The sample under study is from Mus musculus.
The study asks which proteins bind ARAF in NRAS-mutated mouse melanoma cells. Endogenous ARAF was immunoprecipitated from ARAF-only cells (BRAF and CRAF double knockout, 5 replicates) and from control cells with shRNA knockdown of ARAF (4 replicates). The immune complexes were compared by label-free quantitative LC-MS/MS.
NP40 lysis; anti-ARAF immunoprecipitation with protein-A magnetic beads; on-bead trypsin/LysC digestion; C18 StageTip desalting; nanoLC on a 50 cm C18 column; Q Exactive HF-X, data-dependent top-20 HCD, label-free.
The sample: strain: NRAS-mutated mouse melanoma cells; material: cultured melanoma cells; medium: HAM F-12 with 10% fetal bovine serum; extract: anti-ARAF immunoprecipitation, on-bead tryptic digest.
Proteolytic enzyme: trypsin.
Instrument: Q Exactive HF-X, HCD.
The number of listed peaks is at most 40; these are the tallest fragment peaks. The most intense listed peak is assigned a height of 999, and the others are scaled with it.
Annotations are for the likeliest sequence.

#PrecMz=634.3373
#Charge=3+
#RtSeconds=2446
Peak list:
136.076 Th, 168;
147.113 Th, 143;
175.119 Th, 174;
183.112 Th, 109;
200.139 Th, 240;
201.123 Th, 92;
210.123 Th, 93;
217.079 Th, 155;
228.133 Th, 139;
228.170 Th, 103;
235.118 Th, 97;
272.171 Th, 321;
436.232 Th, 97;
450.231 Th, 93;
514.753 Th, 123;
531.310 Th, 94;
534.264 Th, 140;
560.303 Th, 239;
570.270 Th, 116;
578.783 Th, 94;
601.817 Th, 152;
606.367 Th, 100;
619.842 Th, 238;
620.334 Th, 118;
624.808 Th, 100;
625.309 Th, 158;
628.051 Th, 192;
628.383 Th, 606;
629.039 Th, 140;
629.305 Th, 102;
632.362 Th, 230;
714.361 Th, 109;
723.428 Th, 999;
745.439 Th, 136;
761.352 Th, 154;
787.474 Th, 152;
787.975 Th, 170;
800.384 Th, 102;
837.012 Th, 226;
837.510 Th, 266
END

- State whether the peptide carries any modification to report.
  No, there is none to report.

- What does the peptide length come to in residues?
  Length: 16 residues.

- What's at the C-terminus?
  That is lysine (K).

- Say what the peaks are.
  147.113 → y1
450.231 → b7++
514.753 → b8++
531.310 → y5
570.270 → b9-NH3++
578.783 → b9++
632.362 → y6
714.361 → b12++
745.439 → y7
800.384 → b6

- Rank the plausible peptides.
  KQREEEVEQLTGVVEK (0.99)